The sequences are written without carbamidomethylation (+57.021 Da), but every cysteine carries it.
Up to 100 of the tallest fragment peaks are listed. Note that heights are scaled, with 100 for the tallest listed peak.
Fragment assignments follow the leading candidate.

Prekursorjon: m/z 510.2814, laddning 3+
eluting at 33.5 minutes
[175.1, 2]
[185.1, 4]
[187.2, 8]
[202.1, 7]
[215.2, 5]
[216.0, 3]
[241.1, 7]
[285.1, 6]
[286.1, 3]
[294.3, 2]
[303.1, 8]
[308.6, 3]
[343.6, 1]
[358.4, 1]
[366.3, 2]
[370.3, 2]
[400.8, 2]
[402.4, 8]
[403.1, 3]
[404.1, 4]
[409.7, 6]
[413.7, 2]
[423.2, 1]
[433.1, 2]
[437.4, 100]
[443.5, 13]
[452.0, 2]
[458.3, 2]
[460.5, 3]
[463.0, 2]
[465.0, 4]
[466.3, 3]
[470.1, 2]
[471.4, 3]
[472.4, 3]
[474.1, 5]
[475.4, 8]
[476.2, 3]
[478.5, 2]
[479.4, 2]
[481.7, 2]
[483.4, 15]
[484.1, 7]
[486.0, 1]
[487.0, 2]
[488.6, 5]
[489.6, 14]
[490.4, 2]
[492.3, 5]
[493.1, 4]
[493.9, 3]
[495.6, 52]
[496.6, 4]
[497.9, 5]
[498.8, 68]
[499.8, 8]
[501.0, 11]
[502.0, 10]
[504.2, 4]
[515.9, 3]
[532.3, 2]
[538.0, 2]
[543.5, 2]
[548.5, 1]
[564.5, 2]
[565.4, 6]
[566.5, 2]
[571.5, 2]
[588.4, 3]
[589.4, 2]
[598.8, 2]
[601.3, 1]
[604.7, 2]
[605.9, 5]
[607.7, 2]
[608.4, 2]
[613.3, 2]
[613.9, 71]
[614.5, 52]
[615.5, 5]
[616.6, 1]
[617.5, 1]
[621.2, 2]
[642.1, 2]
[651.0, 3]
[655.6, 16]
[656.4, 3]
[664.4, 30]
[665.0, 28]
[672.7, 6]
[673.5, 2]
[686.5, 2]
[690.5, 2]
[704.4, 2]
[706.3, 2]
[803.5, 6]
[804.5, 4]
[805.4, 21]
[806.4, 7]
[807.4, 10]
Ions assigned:
202.1  b2
303.1  y2 or b3
443.5  y13 3+
613.9  y12 2+ or b13 2+
655.6  y13-H2O 2+
664.4  y13 2+
Sequence: SNTPVVSIDAAGNKR (98%)
Mods: none
Molecular formula: C63H109N21O23
Bond coverage: 1 of 14
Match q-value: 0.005
Measured neutral mass: 1527.822 Da

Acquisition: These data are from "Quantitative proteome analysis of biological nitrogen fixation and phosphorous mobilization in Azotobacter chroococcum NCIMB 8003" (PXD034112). Conditions of this sample: organism: Azotobacter chroococcum; strain: NCIMB 8003; material: cells. Enzyme used for proteolysis: trypsin. Precursors were fragmented using CID; instrument: Orbitrap Fusion. Fragments were measured at unit resolution, so match them within 0.5 m/z.